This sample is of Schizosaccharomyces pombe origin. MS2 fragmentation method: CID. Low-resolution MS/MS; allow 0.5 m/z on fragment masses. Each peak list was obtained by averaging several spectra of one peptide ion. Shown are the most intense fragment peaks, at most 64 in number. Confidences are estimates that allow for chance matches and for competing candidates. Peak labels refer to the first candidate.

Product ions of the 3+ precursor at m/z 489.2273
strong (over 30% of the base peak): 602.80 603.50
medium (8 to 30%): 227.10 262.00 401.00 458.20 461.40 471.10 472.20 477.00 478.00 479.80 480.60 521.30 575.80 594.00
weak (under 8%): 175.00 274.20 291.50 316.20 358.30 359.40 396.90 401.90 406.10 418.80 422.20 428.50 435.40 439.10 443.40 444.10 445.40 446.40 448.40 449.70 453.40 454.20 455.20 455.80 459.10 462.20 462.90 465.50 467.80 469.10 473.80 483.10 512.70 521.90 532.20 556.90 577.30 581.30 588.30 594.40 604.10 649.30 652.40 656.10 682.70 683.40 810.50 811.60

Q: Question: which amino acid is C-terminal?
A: Residue: arginine (R).

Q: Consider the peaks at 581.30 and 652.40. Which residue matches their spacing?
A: Spacing 71.10 -> alanine (A), residue mass 71.04.

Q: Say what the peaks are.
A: y2 +VR = 274.20, y5 +GHL = 581.30, y6 +A = 652.40, y8 +GT = 810.50, y10^2+ +AC[+57.0215] = 521.30, y11^2+ +Y = 602.80, b2 +TC[+57.0215] = 262.00, b5 +YAC[+57.0215] = 656.10, y9-H2O^2+ = 477.00, y11-H2O^2+ = 594.00

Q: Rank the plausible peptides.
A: TC[+57.0215]YAC[+57.0215]GTAGHLVR
P(correct): 99%

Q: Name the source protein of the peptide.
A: Cellular nucleic acid-binding protein homolog (byr3, P36627), residues 59 to 71.

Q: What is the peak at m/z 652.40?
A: m/z: 652.40 | Ion: y6 | Description: the last 6 residues (AGHLVR), charge 1+

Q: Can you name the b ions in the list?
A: b2 and b5.